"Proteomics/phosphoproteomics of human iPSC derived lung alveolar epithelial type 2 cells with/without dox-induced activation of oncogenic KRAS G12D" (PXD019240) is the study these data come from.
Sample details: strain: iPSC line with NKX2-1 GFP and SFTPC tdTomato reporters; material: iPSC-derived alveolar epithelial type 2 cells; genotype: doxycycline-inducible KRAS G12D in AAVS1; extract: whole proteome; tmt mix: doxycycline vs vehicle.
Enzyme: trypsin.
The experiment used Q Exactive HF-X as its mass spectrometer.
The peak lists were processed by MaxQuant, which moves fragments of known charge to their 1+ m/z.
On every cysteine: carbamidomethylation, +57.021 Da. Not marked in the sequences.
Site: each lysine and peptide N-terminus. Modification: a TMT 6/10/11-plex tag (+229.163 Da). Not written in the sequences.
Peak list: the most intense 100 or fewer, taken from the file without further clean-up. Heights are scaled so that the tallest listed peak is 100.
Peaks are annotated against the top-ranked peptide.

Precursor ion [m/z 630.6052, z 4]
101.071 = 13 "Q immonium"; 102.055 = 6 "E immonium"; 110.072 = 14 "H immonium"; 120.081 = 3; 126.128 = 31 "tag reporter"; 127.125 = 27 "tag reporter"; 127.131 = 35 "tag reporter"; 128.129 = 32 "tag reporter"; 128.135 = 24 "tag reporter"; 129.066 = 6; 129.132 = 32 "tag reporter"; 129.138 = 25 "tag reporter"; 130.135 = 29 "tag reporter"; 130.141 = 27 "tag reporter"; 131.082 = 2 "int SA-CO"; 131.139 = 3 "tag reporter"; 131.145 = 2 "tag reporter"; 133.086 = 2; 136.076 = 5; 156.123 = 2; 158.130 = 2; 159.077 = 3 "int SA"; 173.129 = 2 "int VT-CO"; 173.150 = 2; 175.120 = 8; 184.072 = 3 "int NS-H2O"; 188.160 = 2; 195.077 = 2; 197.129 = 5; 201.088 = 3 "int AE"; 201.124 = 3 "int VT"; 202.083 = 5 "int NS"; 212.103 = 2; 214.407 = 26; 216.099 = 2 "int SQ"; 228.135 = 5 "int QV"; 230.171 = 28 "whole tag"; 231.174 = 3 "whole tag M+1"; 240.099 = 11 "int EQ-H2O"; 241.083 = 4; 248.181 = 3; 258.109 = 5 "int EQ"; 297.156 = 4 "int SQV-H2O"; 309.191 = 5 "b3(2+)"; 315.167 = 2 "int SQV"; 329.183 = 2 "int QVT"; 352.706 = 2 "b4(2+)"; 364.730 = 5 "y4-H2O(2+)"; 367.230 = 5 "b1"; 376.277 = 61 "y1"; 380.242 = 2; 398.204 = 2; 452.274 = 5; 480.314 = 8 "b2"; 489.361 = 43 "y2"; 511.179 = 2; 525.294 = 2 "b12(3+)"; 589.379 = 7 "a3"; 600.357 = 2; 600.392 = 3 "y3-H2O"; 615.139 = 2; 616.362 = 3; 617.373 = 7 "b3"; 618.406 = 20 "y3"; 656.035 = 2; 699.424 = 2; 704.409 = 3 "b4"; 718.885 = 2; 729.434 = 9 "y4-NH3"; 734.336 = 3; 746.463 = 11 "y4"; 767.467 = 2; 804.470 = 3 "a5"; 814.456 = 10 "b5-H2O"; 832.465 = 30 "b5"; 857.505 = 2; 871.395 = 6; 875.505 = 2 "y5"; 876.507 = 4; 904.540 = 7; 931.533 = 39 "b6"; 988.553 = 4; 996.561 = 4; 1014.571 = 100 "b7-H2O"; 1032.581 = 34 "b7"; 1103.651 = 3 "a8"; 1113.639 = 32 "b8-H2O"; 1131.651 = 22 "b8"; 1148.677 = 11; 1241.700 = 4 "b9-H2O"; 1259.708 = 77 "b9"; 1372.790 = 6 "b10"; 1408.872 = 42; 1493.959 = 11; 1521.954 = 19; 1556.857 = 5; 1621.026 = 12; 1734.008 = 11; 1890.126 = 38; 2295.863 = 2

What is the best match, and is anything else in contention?
HIHSQVTVQINSAEQEIK
Confidence: near certain, 99%

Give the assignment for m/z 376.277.
m/z 376.277 represents y1, namely the last residue (K), charge 1+.

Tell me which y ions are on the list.
y1, y2, y3, y4 and y5.